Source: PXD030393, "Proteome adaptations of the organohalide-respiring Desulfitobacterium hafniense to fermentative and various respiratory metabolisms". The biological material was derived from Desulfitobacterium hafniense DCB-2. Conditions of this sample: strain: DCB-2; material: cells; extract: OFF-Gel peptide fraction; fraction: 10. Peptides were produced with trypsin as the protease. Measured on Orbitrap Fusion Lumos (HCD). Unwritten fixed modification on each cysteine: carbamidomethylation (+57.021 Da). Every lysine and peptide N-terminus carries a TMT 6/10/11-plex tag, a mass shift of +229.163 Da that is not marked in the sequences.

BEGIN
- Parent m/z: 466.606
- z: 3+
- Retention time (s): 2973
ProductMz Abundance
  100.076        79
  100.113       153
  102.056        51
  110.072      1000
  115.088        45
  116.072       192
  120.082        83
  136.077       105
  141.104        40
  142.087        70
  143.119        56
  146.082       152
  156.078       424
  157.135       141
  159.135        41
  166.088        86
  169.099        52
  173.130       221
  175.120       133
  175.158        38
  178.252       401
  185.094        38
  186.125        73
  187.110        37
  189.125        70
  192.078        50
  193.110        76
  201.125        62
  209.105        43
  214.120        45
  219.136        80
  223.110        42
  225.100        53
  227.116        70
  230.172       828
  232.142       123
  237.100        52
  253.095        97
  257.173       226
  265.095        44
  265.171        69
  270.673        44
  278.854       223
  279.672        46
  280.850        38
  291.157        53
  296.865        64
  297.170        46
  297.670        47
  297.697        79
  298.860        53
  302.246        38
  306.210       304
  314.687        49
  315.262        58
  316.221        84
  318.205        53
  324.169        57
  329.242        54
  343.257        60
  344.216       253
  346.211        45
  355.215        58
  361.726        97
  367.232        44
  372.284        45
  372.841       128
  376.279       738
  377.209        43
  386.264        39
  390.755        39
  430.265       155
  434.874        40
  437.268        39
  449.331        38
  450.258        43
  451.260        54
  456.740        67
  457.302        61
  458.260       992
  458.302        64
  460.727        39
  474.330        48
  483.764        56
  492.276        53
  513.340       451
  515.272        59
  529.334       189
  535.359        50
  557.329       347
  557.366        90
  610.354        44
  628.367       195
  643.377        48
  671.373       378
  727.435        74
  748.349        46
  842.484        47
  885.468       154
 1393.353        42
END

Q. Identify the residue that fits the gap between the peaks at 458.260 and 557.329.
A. The two peaks differ by 99.069; this matches valine (V), residue mass 99.068.

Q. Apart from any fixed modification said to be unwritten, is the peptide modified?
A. Nope.

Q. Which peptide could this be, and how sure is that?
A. NNVNVDHK
Certainty: firm, 99%
Also possible: none

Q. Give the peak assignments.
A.
y1	376.279
y2	513.340
y2²⁺	257.173
y3	628.367
y3²⁺	314.687
y4	727.435
b1	344.216
b2	458.260
b3	557.329
b4	671.373
b6	885.468
y3-H2O	610.354
y4-H2O²⁺	355.215
a1	316.221
a2	430.265
a3	529.334
a4	643.377
internal-NV-CO	186.125
internal-NV	214.120
internal-DH-CO	225.100
internal-DH	253.095
immonium H	110.072
intact tag	230.172

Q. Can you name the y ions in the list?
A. y1, y2, y3 and y4.

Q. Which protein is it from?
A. Ferredoxin-like protein (Dhaf_0314, B8G0W2), residues 5 to 12.

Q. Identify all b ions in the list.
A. b1, b2, b3, b4 and b6.